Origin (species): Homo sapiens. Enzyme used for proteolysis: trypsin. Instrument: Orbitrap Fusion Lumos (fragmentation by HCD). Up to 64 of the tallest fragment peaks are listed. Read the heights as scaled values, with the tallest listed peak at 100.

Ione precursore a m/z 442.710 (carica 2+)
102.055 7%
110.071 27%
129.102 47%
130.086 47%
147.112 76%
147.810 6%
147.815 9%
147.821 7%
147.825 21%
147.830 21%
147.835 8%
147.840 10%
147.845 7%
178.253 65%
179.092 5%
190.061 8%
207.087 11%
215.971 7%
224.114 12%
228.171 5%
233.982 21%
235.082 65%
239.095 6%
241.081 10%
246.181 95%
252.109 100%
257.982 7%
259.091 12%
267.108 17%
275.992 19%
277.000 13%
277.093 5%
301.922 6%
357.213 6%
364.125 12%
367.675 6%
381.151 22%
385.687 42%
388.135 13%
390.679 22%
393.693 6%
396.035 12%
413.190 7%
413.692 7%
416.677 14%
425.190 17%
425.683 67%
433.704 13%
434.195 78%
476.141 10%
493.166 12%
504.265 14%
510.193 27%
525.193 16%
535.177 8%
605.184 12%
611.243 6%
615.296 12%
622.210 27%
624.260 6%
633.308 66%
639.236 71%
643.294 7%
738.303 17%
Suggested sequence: NHEEEVK (firm)
Calculated mass: 883.4036 Da
Intensity explained: 68%
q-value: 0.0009
Protein: Keratin, type I cytoskeletal 18 (KRT18, P05783)
Taxon: Homo sapiens
Precursor neutral mass: 883.405 Da
Matched peaks:
147.112 y1
246.181 y2
504.265 y4
633.308 y5
385.687 y6(2+)
252.109 b2
381.151 b3
510.193 b4
639.236 b5
738.303 b6
129.102 y1-18
130.086 y1-17
228.171 y2-18
357.213 y3-18
615.296 y5-18
235.082 b2-17
364.125 b3-17
493.166 b4-17
622.210 b5-17
224.114 a2
611.243 a5
433.704 prec-18(2+)
434.195 prec-17(2+)
241.081 int EE-18
259.091 int EE
267.108 int HE
388.135 int EEE
525.193 int HEEE
102.055 immonium E
110.071 immonium H